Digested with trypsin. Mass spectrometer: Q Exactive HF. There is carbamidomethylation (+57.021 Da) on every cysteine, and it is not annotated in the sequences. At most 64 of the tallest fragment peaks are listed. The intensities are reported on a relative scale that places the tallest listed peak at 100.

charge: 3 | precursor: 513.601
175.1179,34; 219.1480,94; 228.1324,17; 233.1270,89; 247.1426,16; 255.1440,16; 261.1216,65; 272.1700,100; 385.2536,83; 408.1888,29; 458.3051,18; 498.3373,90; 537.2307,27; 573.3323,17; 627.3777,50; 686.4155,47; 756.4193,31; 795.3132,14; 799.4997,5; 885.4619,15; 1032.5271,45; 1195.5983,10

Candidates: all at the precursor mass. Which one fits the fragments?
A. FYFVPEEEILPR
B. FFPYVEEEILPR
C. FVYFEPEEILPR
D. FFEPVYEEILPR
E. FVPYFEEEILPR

E: FVPYFEEEILPR.

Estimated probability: 0.99
Peaks accounted for: y1 = 175.1179, a2 = 219.1480, PY-CO internal = 233.1270, b2 = 247.1426, y2-NH3 = 255.1440, PY internal = 261.1216, y2 = 272.1700, y3 = 385.2536, PYF internal = 408.1888, y4 = 498.3373, PYFE internal = 537.2307, y5 = 627.3777, y6 = 756.4193, PYFEEE internal = 795.3132, y7 = 885.4619, y8 = 1032.5271, y9 = 1195.5983